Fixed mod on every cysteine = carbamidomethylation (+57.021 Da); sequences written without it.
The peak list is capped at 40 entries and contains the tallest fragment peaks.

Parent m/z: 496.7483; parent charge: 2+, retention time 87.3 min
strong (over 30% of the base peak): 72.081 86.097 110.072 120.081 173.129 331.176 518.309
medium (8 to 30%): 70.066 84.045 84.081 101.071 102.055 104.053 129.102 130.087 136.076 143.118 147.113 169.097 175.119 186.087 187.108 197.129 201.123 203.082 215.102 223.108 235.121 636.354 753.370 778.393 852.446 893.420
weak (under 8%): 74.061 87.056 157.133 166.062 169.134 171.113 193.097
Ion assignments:
mz,ion
70.066,immonium P
72.081,immonium V
84.045,immonium E-18
102.055,immonium E
104.053,immonium M
120.081,immonium F
175.119,y(1)
187.108,a(2)
215.102,b(2)
518.309,y(4)
778.393,y(6)
893.420,y(7)
Match: VDMEPVFR
Est. probability: 0.98
Also possible: none found
Modified residues: none
Formula: C44H69N11O13S
Precursor error: +2.4 ppm
Intensity explained: 38%
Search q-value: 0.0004
Source protein: Putative neutral sphingomyelinase (T27F6.6, O45870)
Location: 15-22
Neutral mass: 991.482 Da
Order not shown by the fragments: M3-E4, P5-F7

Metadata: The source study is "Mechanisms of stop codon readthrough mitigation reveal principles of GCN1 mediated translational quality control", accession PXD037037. Species in the dataset: Caenorhabditis elegans and Homo sapiens. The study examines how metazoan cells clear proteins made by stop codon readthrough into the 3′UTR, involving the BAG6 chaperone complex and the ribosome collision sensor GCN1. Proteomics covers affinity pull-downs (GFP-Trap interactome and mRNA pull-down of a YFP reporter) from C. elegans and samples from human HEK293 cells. Digestion was done with trypsin. Acquired on Q Exactive HF with HCD.